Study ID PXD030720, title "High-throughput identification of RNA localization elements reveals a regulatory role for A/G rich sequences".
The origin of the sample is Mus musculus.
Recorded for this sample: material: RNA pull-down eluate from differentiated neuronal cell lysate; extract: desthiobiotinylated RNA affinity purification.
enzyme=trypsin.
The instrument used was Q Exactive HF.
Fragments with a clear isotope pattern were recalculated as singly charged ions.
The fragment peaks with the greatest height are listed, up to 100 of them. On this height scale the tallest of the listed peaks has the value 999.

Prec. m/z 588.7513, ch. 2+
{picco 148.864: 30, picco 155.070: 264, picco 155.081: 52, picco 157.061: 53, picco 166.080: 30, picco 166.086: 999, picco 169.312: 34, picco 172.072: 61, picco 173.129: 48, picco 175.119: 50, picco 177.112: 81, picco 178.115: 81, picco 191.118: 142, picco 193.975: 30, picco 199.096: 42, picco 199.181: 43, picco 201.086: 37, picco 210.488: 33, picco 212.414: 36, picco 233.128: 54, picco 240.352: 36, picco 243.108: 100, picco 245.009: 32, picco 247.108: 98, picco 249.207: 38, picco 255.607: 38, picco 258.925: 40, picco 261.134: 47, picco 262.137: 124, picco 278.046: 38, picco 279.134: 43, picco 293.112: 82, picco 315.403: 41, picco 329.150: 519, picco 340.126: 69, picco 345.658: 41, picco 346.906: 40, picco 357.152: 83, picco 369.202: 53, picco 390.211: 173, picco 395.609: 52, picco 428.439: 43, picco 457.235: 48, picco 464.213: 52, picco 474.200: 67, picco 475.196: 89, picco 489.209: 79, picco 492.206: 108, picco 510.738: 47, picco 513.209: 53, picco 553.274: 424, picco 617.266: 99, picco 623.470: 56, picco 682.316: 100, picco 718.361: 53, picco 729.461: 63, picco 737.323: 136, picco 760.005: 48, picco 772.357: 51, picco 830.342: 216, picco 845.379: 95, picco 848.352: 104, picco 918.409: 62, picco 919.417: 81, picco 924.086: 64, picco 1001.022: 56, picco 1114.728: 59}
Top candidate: SSGPYGGGGQYF (medium, 65%)
Neutral mass: 1175.488 Da
Identified fragments: b2-H2O = 157.06 | y1 = 166.09 | GGG internal = 172.07 | GGQ internal = 243.11 | b4 = 329.15 | a5 = 464.21 | b5-H2O = 474.20 | PYGGGG internal = 489.21 | b5 = 492.21 | b10-H2O = 830.34 | b10 = 848.35